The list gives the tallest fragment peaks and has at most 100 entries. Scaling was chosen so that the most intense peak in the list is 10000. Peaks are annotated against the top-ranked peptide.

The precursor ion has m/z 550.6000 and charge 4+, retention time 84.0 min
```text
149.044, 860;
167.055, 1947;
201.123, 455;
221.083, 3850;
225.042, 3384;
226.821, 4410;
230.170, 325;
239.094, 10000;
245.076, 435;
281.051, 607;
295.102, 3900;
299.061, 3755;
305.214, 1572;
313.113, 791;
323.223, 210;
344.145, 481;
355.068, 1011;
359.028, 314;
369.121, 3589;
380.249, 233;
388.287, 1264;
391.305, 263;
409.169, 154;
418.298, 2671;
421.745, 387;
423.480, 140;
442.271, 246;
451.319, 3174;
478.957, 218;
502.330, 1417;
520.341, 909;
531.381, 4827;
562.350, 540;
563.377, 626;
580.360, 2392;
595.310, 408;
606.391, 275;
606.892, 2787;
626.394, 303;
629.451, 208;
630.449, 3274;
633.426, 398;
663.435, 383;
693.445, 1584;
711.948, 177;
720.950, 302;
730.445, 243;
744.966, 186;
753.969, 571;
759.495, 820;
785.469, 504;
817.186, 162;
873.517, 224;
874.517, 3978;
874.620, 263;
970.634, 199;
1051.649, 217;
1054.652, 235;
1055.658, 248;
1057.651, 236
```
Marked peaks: 451.319 is y1 | 580.360 is y2 | 693.445 is y3 | 563.377 is y4^2+ | 606.892 is y5^2+ | 663.435 is y6^2+ | 720.950 is y7^2+ | 785.469 is y8^2+ | 418.298 is b1 | 531.381 is b2 | 630.449 is b3 | 759.495 is b4 | 874.517 is b5 | 753.969 is b8^2+ | 562.350 is y2-18 | 711.948 is y7-18^2+ | 744.966 is b8-18^2+ | 344.145 is int VED | 633.426 is int ISK(+304.21) | 305.214 is whole tag
Likeliest peptide: (+304.21)-LLVEDISK(+304.21)LEK(+304.21) - almost certain, 99%
Modified residues: a TMTpro tag on the N-terminus, a TMTpro tag on K8 and a TMTpro tag on K11
Elemental formula: C82[13C]21H178N16[15N]6O28
Mass error: +0.1 ppm
Share of listed intensity explained: 39%
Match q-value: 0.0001
Protein's organism: Bdellovibrio bacteriovorus
Order not fixed by the main ion series: none

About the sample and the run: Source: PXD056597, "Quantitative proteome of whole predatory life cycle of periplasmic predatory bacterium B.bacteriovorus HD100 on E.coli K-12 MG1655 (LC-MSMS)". Source organism: Bdellovibrio bacteriovorus HD100. Sample conditions: strain: HD100 and K-12 MG1655; material: cell pellet; genotype: wild type; medium: Ca/HEPES buffer. Digest: trypsin. Analysis was carried out on Orbitrap Fusion Lumos.